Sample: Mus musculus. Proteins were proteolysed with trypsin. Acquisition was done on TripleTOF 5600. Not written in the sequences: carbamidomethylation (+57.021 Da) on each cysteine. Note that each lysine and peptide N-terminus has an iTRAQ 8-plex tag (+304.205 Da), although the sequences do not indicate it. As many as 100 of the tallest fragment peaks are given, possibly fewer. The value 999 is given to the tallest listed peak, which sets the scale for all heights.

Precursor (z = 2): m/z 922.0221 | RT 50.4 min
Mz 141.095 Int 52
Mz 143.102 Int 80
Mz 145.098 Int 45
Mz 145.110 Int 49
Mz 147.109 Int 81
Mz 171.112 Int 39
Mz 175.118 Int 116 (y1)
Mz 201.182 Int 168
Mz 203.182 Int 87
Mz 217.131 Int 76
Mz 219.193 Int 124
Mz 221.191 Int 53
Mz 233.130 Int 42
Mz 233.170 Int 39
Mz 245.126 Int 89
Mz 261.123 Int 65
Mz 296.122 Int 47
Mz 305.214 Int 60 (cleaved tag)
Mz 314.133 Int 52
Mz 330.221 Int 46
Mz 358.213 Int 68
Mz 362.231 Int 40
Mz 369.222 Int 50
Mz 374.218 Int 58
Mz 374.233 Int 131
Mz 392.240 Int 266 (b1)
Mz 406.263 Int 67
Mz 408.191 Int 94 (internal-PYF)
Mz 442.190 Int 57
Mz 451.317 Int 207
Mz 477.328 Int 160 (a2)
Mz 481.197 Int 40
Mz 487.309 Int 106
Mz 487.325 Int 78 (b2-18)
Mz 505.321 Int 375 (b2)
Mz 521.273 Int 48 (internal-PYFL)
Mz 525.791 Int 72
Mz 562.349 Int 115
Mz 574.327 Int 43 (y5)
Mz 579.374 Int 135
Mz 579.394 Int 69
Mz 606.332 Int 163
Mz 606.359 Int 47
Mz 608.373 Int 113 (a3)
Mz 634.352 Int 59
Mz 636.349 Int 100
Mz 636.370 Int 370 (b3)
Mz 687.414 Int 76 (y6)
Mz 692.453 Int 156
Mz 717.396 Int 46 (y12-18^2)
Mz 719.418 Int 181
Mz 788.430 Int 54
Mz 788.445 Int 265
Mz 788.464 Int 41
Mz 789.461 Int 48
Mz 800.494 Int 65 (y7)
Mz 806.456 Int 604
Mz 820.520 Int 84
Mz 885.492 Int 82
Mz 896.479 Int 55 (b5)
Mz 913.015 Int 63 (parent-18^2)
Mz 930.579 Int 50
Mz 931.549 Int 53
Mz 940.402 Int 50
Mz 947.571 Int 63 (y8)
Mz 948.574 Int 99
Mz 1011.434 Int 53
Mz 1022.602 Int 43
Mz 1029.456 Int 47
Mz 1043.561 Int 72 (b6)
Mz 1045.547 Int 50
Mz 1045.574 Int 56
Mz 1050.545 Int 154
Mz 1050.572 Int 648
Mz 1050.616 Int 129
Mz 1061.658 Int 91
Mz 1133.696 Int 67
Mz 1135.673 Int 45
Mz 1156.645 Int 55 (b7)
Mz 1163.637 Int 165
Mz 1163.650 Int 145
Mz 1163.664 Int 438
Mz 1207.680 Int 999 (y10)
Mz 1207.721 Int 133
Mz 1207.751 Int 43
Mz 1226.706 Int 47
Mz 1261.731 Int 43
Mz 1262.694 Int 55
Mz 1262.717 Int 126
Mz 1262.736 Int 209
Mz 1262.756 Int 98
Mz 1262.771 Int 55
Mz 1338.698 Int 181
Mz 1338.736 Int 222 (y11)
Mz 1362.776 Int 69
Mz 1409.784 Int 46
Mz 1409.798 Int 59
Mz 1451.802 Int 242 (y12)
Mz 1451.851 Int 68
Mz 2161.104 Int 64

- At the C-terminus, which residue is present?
  Arginine, written R.

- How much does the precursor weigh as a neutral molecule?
  1842.030 Da, found by subtracting 1.00728 from the m/z and multiplying the difference by 2.

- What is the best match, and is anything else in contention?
  SLMPYFLLTQAVR
Certainty: confident
Another precursor seems to contribute: TAELSPFIVFIAPTDQGTQTEALQQLQK (4+), giving y1 451.32, y2 579.37, b4 719.42, b5 806.46, y4 820.52, y5 948.57, b7 1050.57, y6 1061.66, b8 1163.66, y8 1261.73, b10 1409.80